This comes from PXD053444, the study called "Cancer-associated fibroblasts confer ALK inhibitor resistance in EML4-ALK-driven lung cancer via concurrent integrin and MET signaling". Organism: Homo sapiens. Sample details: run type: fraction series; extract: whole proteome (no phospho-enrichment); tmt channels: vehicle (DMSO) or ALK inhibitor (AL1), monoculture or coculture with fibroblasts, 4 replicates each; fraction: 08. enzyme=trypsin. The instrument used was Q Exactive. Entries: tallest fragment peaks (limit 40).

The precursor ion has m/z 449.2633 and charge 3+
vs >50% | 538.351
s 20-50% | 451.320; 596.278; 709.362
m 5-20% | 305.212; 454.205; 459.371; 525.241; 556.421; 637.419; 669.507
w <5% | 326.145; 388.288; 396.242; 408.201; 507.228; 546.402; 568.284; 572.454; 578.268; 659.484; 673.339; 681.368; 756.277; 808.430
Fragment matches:
451.320  y1
538.351  y2
637.419  y3
326.145  b3
454.205  b4
525.241  b5
596.278  b6
709.362  b7
808.430  b8
507.228  b5-18
578.268  b6-18
568.284  a6
681.368  a7
408.201  internal-HQAA
305.212  tag ion
Assignment: STHQAAIVSK[+304.2071]
Reliability: 0.99
Mods: a TMTpro tag on K10 | Monoisotopic mass: 1344.7686 Da | Cleavages seen: 7 of 9 | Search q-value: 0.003 | Residues the ladder does not order: S1-H3